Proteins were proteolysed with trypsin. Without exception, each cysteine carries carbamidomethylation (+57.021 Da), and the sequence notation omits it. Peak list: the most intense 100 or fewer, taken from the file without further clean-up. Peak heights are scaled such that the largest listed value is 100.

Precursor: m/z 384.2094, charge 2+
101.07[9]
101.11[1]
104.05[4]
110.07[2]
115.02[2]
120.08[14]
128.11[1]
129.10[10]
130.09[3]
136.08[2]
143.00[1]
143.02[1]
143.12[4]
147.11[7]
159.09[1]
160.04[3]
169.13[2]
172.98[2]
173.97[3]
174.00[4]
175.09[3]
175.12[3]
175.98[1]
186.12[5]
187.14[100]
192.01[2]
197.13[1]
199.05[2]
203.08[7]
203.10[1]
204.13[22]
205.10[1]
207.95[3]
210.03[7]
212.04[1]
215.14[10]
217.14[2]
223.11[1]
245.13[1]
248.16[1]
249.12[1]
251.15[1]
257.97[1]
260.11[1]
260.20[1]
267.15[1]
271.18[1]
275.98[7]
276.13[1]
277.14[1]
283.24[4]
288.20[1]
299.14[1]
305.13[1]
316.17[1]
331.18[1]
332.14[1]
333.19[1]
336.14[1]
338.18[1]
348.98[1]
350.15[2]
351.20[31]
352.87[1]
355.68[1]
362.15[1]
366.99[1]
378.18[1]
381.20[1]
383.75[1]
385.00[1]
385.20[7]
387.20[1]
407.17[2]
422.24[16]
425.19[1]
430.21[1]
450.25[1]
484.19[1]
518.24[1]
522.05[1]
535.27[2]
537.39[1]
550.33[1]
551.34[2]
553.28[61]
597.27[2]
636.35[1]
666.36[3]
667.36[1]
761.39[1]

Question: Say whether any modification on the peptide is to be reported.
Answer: Modifications to report: none.

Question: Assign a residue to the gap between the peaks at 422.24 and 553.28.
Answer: A gap of 131.04 fits methionine (M), residue mass 131.04.

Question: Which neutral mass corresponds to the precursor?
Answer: 766.404 Da, calculated as (m/z − 1.00728) × 2.

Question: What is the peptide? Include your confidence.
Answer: {"TIMAFGK": "99%"}

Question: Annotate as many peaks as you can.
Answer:
ion	m/z
immonium K	101.11
immonium M	104.05
immonium F	120.08
y1-H2O	129.10
y1-NH3	130.09
y1	147.11
internal MA-CO	175.09
y2-H2O	186.12
a2	187.14
b2-H2O	197.13
internal MA	203.08
y2	204.13
internal FG	205.10
b2	215.14
internal IM-CO	217.14
internal IM	245.13
internal AFG	276.13
y5^2+	277.14
internal IMA	316.17
y3-H2O	333.19
internal MAF	350.15
y3	351.20
internal MAFG	407.17
y4	422.24
y5	553.28
y6	666.36
y6 isotope	667.36

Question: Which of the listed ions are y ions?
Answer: y1, y2, y3, y4, y5 and y6.